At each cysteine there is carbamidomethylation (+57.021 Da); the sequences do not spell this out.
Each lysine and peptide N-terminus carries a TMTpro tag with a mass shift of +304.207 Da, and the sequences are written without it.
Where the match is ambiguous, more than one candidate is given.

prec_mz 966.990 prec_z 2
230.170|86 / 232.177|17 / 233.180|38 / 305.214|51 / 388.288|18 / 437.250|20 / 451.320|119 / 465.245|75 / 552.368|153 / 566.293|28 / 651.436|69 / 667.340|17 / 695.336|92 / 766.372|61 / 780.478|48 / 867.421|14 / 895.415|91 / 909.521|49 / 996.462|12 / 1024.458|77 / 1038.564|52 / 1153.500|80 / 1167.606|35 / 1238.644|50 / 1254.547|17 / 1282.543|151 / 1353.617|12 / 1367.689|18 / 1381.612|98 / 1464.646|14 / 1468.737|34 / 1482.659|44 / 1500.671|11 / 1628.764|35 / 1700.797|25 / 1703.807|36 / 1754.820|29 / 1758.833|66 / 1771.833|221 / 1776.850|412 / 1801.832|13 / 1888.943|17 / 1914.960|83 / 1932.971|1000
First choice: CTEAEEEEVTK [99%]
Matched intensity: 70%; Backbone bonds with an ion: 10 of 10; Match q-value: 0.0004; Neutral mass: 1931.965 Da; Order not shown by the fragments: none
Identified fragments:
precursor	1932.971
y2	552.368
b8	1282.543
y1	451.320
b9	1381.612
b3	695.336
b5	895.415
b7	1153.500
b6	1024.458
b1	465.245
y3	651.436
b4	766.372
y6	1038.564
tag ion	305.214
y8	1238.644
y5	909.521
y4	780.478
b10	1482.659
y7	1167.606
y10	1468.737
b2	566.293
a1	437.250
y9	1367.689
a8	1254.547
a3	667.340
b10-H2O	1464.646
a5	867.421
a6	996.462
a9	1353.617

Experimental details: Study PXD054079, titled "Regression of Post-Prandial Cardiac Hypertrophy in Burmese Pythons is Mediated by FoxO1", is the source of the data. The sample was sourced from Python bivittatus. Experimental condition: material: heart ventricle tissue; mixed: pooled feeding timepoints (TMT multiplex). The digestion used trypsin. Spectra were acquired on Q Exactive HF-X. The software merged each recognised isotope cluster into one peak at charge 1.